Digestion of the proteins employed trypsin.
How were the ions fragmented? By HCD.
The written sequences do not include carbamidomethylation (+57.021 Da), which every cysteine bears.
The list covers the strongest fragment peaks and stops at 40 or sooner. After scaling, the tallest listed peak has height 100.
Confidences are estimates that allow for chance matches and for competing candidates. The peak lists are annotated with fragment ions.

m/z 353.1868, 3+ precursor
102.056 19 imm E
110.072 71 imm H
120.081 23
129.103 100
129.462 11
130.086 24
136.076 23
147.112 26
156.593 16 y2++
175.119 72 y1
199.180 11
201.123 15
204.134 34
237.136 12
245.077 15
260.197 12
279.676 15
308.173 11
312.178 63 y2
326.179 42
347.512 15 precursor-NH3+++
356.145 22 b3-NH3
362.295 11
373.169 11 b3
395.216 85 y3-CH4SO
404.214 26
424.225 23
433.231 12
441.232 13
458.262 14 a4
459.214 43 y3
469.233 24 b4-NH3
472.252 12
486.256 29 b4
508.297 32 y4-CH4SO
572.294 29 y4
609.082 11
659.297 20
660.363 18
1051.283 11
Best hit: KEDILM(ox)HR, probability 99%
PTMs: oxidation on M6; Molecular formula: C44H76N14O14S; Calculated monoisotopic mass: 1056.5386 Da; Mass error: -0.0 ppm; Share of listed intensity explained: 51%; Bond coverage: 5 of 7; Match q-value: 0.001; Order taken from the database: K1-D3